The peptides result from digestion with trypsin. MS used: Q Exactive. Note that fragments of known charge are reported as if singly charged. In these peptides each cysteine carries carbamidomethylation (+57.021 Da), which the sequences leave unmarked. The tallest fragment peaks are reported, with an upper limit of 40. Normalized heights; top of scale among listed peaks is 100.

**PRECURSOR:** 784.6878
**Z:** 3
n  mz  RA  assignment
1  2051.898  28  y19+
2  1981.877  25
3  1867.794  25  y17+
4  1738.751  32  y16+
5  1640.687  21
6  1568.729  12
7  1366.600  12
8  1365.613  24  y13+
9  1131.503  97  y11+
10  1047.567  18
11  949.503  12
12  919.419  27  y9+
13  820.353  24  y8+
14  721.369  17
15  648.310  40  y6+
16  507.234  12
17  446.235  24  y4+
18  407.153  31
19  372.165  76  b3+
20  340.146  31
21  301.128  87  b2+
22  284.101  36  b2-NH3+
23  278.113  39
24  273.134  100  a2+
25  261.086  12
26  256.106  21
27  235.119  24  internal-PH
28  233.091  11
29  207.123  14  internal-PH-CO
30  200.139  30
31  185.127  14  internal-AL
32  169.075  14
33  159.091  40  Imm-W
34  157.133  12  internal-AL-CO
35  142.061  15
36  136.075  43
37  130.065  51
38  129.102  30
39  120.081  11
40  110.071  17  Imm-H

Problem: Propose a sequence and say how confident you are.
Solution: NWALEVCNPHPDVGDAMPSSR, 99%

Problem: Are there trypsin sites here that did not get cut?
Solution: Missed cleavages: none.

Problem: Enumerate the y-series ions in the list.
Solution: y4, y6, y8, y9, y11, y13, y16, y17 and y19.

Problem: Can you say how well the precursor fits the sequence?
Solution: The theoretical value, m/z 784.6880, yields a relative error of -0.3 ppm.

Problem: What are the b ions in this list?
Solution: b2 and b3.